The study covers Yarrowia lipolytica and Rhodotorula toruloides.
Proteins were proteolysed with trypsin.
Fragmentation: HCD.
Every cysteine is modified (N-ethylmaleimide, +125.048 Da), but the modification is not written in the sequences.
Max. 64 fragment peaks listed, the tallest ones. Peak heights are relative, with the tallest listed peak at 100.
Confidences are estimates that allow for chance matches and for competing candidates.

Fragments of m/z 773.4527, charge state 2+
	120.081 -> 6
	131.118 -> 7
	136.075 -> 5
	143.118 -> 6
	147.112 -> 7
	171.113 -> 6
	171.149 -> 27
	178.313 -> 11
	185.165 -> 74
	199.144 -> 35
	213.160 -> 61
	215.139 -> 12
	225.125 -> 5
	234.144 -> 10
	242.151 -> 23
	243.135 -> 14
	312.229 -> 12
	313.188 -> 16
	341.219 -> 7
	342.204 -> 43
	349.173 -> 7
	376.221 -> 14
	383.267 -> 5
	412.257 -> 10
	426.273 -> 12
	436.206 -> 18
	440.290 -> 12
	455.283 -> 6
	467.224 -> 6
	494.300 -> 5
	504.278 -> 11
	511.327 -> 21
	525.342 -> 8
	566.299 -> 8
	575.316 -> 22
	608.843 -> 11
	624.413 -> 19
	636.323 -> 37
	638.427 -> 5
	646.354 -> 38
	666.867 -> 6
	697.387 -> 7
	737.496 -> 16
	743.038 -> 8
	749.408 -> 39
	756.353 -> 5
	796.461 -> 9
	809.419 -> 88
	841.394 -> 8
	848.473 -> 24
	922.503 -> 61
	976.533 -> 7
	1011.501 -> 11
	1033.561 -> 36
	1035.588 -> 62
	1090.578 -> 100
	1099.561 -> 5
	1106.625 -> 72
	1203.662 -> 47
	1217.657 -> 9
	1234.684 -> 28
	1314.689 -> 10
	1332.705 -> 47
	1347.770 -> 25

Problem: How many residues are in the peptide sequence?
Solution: 14 residues in total.

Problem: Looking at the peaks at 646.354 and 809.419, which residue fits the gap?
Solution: gap=163.065; residue=tyrosine (Y); residue mass=163.063

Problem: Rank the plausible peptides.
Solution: {"VVIQALLYAAQTQK": 0.99}

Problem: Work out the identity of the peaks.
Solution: 809.419: y7; 1106.625: y10; 1035.588: y9; 922.503: y8; 646.354: y6; 199.144: b2; 1234.684: y11; 171.149: a2; 1347.770: y12; 242.151: int IQ; 575.316: y5; 511.327: b5; 624.413: b6; 737.496: b7; 313.188: int IQA; 376.221: y3; 440.290: b4; 312.229: b3; 426.273: int IQAL; 608.843: y11-H2O 2+; 504.278: y4; 412.257: int VIQA; 1217.657: y11-NH3; 341.219: int VIQ; 147.112: y1; 494.300: b5-NH3; 136.075: Imm-Y
Further peaks fit a co-eluting peptide: VIELGGQVLSLSDSK, 2+, precursor 772.93. Ions: 213.160: b2; 234.144: y2; 342.204: b3; 349.173: y3; 436.206: y4; 636.323: y6; 697.387: b7; 749.408: y7; 796.461: b8; 848.473: y8; 976.533: y9; 1033.561: y10; 1090.578: y11; 1203.662: y12; 1332.705: y13